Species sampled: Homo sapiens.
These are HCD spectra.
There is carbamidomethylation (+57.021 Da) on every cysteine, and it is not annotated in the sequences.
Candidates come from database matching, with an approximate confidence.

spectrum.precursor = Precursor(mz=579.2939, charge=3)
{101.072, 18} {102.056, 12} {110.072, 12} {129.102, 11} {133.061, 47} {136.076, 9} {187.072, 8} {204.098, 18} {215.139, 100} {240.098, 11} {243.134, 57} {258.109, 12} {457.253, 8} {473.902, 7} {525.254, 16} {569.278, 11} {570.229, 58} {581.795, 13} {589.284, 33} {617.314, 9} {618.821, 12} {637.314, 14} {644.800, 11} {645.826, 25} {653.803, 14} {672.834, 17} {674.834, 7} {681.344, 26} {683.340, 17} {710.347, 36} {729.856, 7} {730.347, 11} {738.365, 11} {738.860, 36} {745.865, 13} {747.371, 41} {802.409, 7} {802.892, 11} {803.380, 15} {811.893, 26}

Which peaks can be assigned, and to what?
ion	m/z
y1 +N	133.06
y2 +A	204.10
y11++	618.82
y12++ +E	683.34
y13++ +Q	747.37
y14++ +E	811.89
b2 +LE	243.13
b12++	710.35
b14++ +LA	802.41
y2-NH3	187.07
y12-NH3++	674.83
y13-H2O++	738.37
y13-NH3++	738.86
y14-H2O++	802.89
y14-NH3++	803.38
a2	215.14
int EQ-H2O	240.10
int EQ	258.11
imm. Q	101.07
imm. E	102.06
imm. H	110.07

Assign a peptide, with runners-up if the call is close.
LEQEVSRPIDHDLAN 99%

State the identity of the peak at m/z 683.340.
You are looking at y12++ at m/z 683.340, which corresponds to the last 12 residues (EVSRPIDHDLAN), charge 2+.